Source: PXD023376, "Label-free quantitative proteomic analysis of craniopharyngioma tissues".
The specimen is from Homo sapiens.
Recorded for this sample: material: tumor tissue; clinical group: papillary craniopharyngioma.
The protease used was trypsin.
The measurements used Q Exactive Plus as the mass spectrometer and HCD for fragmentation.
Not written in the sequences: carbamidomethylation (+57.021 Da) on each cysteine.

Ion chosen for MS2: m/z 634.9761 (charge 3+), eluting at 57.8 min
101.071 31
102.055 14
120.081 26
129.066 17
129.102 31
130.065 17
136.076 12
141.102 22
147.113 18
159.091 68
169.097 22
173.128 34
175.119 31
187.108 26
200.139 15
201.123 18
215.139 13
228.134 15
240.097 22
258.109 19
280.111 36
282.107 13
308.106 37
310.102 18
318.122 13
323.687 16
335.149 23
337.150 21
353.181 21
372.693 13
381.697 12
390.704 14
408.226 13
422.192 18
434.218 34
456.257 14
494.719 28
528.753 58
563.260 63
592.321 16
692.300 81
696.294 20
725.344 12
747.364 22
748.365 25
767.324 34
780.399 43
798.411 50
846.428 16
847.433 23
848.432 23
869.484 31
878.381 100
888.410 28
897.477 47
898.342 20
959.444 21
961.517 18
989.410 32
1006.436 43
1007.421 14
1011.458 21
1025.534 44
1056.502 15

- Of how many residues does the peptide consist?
  Its length is 15 residues.

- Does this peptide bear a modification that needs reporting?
  No, nothing to report.

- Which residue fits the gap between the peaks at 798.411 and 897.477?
  Spacing 99.066 -> valine (V), residue mass 99.068.

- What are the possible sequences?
    EIRPNSTVQWEEVCR	very strong

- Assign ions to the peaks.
  101.07 (imm. Q), 102.06 (a1), 159.09 (imm. W), 173.13 (int(TV-CO)), 175.12 (y1), 200.14 (int(VQ-CO)), 201.12 (int(TV)), 215.14 (a2), 228.13 (int(VQ)), 318.12 (y2-NH3), 335.15 (y2), 390.70 (b7-H2O 2+), 434.22 (y3), 494.72 (y7-H2O 2+), 563.26 (y4), 592.32 (b5-H2O), 692.30 (y5), 780.40 (b7-H2O), 798.41 (b7), 869.48 (a8), 878.38 (y6), 897.48 (b8), 989.41 (y7-NH3), 1006.44 (y7), 1025.53 (b9)

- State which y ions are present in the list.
  y1, y2, y3, y4, y5, y6 and y7.